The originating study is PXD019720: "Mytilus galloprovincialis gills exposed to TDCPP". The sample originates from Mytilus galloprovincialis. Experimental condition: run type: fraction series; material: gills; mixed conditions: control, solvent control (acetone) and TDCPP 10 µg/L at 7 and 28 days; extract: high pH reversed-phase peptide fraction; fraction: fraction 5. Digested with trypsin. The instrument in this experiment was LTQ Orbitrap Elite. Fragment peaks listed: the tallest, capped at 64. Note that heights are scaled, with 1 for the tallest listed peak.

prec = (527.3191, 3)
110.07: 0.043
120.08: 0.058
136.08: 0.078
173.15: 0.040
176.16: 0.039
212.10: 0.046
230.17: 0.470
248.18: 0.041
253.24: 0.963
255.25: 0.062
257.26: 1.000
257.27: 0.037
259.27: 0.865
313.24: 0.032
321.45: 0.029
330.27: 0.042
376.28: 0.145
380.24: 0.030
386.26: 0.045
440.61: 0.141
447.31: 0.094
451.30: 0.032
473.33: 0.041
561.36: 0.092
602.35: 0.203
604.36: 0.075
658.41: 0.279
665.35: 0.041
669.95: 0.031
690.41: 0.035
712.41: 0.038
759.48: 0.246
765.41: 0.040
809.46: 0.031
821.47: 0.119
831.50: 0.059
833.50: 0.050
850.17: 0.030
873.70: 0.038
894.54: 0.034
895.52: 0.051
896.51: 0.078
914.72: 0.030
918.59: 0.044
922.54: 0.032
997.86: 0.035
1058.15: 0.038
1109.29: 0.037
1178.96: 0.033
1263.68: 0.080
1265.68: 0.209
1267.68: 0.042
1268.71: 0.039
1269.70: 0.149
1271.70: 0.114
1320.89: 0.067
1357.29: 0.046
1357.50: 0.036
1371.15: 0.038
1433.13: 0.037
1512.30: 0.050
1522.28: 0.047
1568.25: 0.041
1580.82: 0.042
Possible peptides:
1. [+229.1629]-K[+229.1629]GDYPNAK[+229.1629] (prob. 0.98)
Formula: C63[13C]12H121N14[15N]3O19; Error: +1.0 ppm; Explained intensity: 22%; Bond coverage: 5 of 7; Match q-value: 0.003; Organism: Mytilus galloprovincialis; Measured neutral mass: 1578.935 Da
Assigned peaks: y(1) at 376.28; y(2) at 447.31; y(3) at 561.36; y(4) at 658.41; y(5) at 821.47; b(3) at 759.48; b(3)++ at 380.24; b(4) at 922.54; a(4) at 894.54; Imm-Y at 136.08; cleaved tag at 230.17